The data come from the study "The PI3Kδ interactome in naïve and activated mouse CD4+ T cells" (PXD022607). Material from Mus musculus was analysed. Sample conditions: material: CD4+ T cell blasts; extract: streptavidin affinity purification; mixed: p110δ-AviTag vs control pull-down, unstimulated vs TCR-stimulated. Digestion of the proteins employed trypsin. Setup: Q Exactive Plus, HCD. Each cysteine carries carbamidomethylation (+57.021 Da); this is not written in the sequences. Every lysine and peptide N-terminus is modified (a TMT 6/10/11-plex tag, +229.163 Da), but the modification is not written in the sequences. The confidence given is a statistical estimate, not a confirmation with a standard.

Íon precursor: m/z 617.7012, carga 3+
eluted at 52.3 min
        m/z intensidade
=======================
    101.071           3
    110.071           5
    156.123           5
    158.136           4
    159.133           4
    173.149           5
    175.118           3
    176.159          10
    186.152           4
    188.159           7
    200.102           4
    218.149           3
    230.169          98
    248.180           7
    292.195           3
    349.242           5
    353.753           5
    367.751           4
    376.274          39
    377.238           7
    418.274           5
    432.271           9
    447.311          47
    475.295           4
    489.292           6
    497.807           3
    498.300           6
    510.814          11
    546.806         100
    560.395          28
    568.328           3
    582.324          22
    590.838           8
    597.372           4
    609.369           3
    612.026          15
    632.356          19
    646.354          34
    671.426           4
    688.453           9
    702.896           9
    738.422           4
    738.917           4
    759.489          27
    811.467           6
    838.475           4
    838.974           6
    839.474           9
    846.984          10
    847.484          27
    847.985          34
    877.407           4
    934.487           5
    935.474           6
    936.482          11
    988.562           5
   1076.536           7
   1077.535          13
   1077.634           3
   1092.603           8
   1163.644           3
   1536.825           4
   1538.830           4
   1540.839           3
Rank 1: FKENDAQLAK (0.99)
Mods: only the fixed ones
Mass error: -2.8 ppm
Explained intensity: 62%
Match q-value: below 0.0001
Stretches of unproven order: none
Interpreted peaks:
ion	m/z
imm(Q)	101.071
AQ internal	200.102
whole tag	230.169
a1	349.242
b2(2+)	367.751
y1	376.274
b1	377.238
b3(2+)	432.271
y2	447.311
b4(2+)	489.292
b5(2+)	546.806
y3	560.395
b6(2+)	582.324
precursor-NH3(3+)	612.026
b7(2+)	646.354
y4-NH3	671.426
y4	688.453
b8(2+)	702.896
y5	759.489
y7	988.562
b5	1092.603
b6	1163.644